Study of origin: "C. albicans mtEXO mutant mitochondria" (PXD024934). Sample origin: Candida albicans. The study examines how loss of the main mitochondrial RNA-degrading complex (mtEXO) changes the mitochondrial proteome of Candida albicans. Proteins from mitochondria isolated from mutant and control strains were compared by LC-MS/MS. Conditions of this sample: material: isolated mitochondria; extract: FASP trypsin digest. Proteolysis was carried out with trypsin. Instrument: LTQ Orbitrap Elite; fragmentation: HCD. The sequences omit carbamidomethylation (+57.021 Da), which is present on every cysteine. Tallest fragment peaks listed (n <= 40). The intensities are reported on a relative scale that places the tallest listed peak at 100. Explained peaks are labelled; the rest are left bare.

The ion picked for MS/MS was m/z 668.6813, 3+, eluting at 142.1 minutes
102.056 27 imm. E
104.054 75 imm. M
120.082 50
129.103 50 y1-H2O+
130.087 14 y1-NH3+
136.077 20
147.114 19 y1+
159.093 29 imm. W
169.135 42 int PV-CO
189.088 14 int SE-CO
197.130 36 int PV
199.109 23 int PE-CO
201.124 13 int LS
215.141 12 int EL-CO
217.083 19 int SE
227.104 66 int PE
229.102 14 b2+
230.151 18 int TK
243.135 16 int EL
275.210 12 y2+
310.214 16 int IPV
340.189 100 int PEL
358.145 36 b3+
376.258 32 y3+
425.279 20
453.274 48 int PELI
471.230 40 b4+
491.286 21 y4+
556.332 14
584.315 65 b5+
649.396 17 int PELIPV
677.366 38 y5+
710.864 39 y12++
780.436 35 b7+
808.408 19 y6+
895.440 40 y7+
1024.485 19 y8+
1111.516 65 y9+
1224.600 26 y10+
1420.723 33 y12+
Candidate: MPELIPVLSESMWDTKK (confidence 0.99)
Mods: none | Chemical formula: C90H146N20O27S2 | Theoretical neutral mass: 2003.0108 Da | Error: +5.6 ppm | Explained intensity: 92% | Bonds covered: 14 of 16 | Source protein: Elongation factor 3 (CEF3, P25997) | Location: 171-187